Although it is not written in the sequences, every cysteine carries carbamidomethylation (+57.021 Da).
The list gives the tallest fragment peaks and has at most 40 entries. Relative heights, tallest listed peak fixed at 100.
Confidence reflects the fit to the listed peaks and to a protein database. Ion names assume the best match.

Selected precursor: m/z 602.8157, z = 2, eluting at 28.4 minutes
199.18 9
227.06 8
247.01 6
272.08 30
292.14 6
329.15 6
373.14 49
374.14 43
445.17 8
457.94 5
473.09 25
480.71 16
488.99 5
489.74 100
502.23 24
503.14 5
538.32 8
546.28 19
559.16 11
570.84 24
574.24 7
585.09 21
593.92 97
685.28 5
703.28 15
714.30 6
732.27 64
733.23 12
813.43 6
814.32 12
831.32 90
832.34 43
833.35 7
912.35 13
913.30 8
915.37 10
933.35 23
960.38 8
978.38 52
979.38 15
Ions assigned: 272.08 [y2 +PR] | 373.14 [y3 +T] | 502.23 [y4 +E] | 732.27 [y6 +ET] | 831.32 [y7 +V] | 978.38 [y8 +M(+15.99)] | 489.74 [y8++] | 546.28 [y9++ +L] | 227.06 [b2 +LL] | 473.09 [b4 +M(+15.99)V] | 703.28 [b6 +ET] | 933.35 [b8 +ET] | 714.30 [y6-H2O] | 813.43 [y7-H2O] | 960.38 [y8-H2O] | 480.71 [y8-H2O++] | 685.28 [b6-H2O] | 915.37 [b8-H2O] | 199.18 [a2] | 445.17 [a4] | 574.24 [a5] | 814.32 [b7-H2O or y7-NH3] | 593.92 [prec-H2O++] | 503.14 [y4 M+1] | 733.23 [y6 M+1] | 979.38 [y8 M+1]
Shortlist:
* LLM(+15.99)VETETPR (confidence 99%)
Modified residues: oxidation on M3; Formula: C51H89N13O18S; Explained intensity: 78%; Precursor neutral mass: 1203.617 Da

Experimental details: Recorded for this sample: run type: standard; material: synthetic tryptic peptide pool. Instrument and fragmentation method: Orbitrap Fusion ETD, CID. The fragment scans are low resolution (about ±0.5 m/z). Sample: chemically synthesised peptides.